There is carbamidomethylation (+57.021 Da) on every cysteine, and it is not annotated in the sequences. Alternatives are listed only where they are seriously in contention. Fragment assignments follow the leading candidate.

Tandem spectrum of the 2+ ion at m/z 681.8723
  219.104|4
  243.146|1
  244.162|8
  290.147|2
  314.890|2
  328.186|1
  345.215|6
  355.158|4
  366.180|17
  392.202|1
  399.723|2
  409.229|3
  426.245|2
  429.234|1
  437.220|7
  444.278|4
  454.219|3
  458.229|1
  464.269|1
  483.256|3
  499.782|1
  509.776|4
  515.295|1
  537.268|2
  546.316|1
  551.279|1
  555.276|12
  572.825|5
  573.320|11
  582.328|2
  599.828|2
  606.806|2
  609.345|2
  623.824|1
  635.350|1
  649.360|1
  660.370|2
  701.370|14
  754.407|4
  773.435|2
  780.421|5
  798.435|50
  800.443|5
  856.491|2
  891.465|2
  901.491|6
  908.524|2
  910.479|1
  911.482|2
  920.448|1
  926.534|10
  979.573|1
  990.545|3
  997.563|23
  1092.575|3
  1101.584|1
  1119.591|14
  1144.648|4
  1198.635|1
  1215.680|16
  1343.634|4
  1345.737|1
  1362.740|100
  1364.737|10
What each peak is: y2 +PK = 244.16, y3 +T = 345.22, y4 +V = 444.28, y5 +E = 573.32, y6 +Q = 701.37, y7 +P = 798.44, y7^2 = 399.72, y8 +K = 926.53, y9 +A = 997.56, y10 +F = 1144.65, y10^2 = 572.83, y11 +A = 1215.68, b3 +FAF = 366.18, b4 +A = 437.22, b9^2 = 509.78, b10 +T = 1119.59, y3-NH3 = 328.19, y7-H2O = 780.42, y8-H2O = 908.52, y9-H2O = 979.57, b10-H2O = 1101.58, b10-H2O^2 = 551.28, b11-H2O = 1198.64, b11-H2O^2 = 599.83, prec = 1362.74, internal QEVT = 458.23, internal KPQE = 483.26, internal PQEVT = 555.28
ID: FAFAKPQEVTPK - high, 99%
Modified residues: none; Chemical formula: C65H99N15O17; Monoisotopic mass: 1361.7343 Da; Cleavages seen: 10 of 11; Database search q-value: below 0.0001; Taxon: Flavobacterium johnsoniae; Measured neutral mass: 1361.730 Da; Residues the ladder does not order: P11-K12

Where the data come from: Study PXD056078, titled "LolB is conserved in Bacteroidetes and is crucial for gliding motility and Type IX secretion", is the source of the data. The biological material was derived from Flavobacterium johnsoniae. Proteolytic enzyme: trypsin. The mass spectrometer used for acquisition was timsTOF Pro.